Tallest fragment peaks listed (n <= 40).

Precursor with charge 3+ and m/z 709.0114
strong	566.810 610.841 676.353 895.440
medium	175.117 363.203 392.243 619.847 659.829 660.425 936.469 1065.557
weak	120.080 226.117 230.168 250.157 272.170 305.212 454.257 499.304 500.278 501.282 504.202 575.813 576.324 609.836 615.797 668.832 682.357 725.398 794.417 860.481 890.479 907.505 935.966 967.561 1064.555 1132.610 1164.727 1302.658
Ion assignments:
175.117  y1+
272.170  y2+
499.304  y4+
250.157  y4++
725.398  y6+
363.203  y6++
615.797  y10++
392.243  b1+
576.324  b3+
895.440  b6+
794.417  y7-H3PO4+
907.505  y8-H3PO4+
454.257  y8-H3PO4++
1132.610  y10-H3PO4+
566.810  y10-H3PO4++
1302.658  b10-H3PO4+
676.353  parent-H3PO4+++
226.117  int. PQ
504.202  int. PSFGD
120.080  immonium F
305.212  cleaved tag
Top candidate: (tmtpro)-SPSFGDPQLS(ph)PEARPR 0.99
PTMs: a TMTpro tag on the N-terminus and phosphorylation on S10 | Theoretical neutral mass: 2124.0326 Da | Precursor error: -9.5 ppm | Explained intensity: 58% | Bonds covered: 7 of 15 | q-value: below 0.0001 | Protein's organism: Homo sapiens

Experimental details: Species listed for the study: Homo sapiens and Bos taurus. The study develops a post-labelling treatment to reverse over-labelling of serine, threonine and tyrosine residues by NHS-ester isobaric (TMT) reagents, aiming to improve identification and quantitation. A BSA/casein digest was treated with methanol, ammonium hydroxide, hydroxylamine or methylamine, and TMTpro-labelled Expi293 human cell peptides were quenched with Tris, hydroxylamine or methylamine, then pooled and phospho-enriched to test compatibility with phosphopeptides. Tryptic digests labelled with TMTpro, quenched/treated with Tris, hydroxylamine or methylamine (or methanol, ammonium hydroxide for protein mix, 3 h); channels pooled and phosphopeptides enriched with magnetic Zr IMAC beads; LC-MS/MS on Orbitrap Ascend. Sample conditions: strain: Expi293; material: cell line tryptic peptides; treatment: pooled quench conditions; extract: phosphopeptide enriched (Zr IMAC); pooled channels: Tris, hydroxylamine, methylamine quench. Digestion protease: trypsin. Spectra from Orbitrap Ascend, fragmentation method HCD.